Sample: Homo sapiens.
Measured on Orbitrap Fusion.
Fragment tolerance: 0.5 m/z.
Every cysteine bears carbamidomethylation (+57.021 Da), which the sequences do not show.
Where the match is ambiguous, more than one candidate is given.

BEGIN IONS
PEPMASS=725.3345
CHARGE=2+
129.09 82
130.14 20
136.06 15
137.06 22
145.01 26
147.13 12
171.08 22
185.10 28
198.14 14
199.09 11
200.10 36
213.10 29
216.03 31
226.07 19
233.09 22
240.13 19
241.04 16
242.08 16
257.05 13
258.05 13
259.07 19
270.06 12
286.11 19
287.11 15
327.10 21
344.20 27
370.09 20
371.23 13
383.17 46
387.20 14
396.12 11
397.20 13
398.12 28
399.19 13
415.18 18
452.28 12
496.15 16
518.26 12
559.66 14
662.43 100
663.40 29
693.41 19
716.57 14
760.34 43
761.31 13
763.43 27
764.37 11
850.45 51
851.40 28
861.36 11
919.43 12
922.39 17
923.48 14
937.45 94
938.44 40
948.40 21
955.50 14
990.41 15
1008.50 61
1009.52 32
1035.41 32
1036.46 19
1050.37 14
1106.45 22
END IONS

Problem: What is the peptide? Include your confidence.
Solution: SGAQASSTPLS[+79.9663]PTR[+10.0083] 99%

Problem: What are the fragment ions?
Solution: y6-H3PO4 (662.43), y9-H3PO4 (937.45), y10-H3PO4 (1008.50), y8-H3PO4 (850.45), y3 (383.17), y6 (760.34), y9-H3PO4 iso1 (938.44), y10-H3PO4 iso1 (1009.52), y9 (1035.41), b3 (216.03), b5-NH3 (398.12), y8-H3PO4 iso1 (851.40), y1 (185.10), y7-H3PO4 (763.43), b4 (344.20), b2 (145.01), y10 (1106.45), y8 (948.40), b4-NH3 (327.10), y2 (286.11), y9 iso1 (1036.46), b5 (415.18), prec-H2O^2 (716.57), b11-NH3 (1050.37), b3-H2O (198.14), a5 (387.20), y6 iso1 (761.31), b5-H2O (397.20), y9^2 (518.26), y4-H3PO4 (452.28), y7-H3PO4 iso1 (764.37), y7 (861.36)

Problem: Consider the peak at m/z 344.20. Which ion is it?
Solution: Assignment for m/z 344.20: b4, i.e. the first 4 residues (SGAQ), charge 1+.